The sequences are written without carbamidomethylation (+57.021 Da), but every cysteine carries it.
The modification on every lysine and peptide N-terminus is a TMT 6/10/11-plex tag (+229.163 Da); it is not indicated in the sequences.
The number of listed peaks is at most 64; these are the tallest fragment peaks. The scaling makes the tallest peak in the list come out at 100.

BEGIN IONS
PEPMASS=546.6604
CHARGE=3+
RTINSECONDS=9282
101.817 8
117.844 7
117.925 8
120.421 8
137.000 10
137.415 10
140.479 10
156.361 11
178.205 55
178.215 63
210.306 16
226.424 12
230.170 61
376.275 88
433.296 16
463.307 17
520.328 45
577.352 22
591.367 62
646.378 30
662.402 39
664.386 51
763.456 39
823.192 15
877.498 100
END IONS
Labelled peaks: 376.275 [y(1) +K], 463.307 [y(2) +S], 520.328 [y(3) +G], 591.367 [y(4) +A], 662.402 [y(5) +A], 577.352 [b(3) +FTV], 664.386 [b(4) +S], 763.456 [b(5) +V], 877.498 [b(6) +N], 646.378 [b(4)-H2O], 230.170 [tag ion]
Call: FTVSVNVAAGSK
Estimated confidence: firm, 99%
Molecular formula: C68[13C]8H126N16[15N]2O21
Monoisotopic mass: 1636.9554 Da
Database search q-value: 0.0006
Protein's organism: Felis catus
Order not shown by the fragments: F1-V3

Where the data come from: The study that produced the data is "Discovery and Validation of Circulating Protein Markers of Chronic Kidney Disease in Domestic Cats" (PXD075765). The biological source of the sample is Felis catus. Digestion of the proteins employed trypsin. Instrument for these spectra: Orbitrap Fusion Lumos.